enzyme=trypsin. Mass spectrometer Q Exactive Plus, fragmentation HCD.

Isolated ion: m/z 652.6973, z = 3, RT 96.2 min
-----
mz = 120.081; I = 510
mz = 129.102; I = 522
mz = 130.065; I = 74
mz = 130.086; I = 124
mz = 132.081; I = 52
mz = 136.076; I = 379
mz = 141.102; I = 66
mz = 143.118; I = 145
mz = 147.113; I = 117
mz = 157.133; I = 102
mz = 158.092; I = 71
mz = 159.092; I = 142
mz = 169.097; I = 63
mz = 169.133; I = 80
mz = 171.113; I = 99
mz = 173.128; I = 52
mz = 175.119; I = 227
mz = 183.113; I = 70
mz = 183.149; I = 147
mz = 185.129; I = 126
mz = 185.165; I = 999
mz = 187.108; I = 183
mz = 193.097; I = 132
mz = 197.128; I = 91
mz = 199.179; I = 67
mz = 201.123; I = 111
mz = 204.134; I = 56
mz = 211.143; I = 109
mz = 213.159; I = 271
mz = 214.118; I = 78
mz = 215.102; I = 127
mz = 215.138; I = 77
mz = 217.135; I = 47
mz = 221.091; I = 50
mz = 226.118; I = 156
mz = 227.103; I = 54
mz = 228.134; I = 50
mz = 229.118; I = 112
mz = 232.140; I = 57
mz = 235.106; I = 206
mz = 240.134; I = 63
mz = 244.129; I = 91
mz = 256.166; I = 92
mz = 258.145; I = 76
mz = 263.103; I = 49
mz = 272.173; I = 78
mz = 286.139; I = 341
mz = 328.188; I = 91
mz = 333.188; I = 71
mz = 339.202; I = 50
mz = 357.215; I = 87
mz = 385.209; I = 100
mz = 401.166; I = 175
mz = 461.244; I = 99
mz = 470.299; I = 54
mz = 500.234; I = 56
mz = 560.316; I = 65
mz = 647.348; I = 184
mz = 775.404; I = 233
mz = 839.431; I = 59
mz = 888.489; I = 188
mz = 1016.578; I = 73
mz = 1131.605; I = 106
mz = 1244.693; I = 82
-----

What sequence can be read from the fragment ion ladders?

Precursor m/z 652.6973 at 3+ works out to 1955.070 Da neutral mass.

For the y series, read from the C-terminus and start from water plus a proton (19.018):
y1 175.119: +156.101 = R
y2 232.140: +57.021 = G
y3 333.188: +101.048 = T
y4 461.244: +128.056 = Q
y5 560.316: +99.072 = V
y6 647.348: +87.032 = S
y7 775.404: +128.056 = Q
y8 888.489: +113.085 = L/I
y9 1016.578: +128.089 = K
y10 1131.605: +115.027 = D
y11 1244.693: +113.088 = L/I
Whole peptide (MH+) minus the last y ion: 711.38 = a stretch that the mass alone does not identify

The b series is read from the N-terminus and starts from a proton (1.007):
b2 213.159: +212.152 = tentatively L/I + V, order unknown
b3 328.188: +115.029 = D
b4 385.209: +57.021 = G

From b 385.209, y 1244.693 and the neutral mass: 327.18 = a stretch that the mass alone does not identify

Reading, N- to C-terminus: <gap 212.152>DG<gap 327.18>LDKLQSVQTGR (unresolved stretches are given as masses). L stands for leucine or isoleucine, which have the same mass.

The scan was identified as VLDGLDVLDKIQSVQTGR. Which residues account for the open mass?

212.152 = VL (calculated 212.152)
327.18 = LDV (calculated 327.179)
Whole peptide: calculated 1955.069 Da, measured 1955.070.

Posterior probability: 99%
Labelled peaks: 158.092: y1-NH3, 175.119: y1, 185.165: a2, 213.159: b2, 232.140: y2, 286.139: int LDG, 328.188: b3, 333.188: y3, 357.215: a4, 385.209: b4, 401.166: int DGLD, 461.244: y4, 470.299: int LDKI, 560.316: y5, 647.348: y6, 775.404: y7, 888.489: y8, 1016.578: y9, 1131.605: y10, 1244.693: y11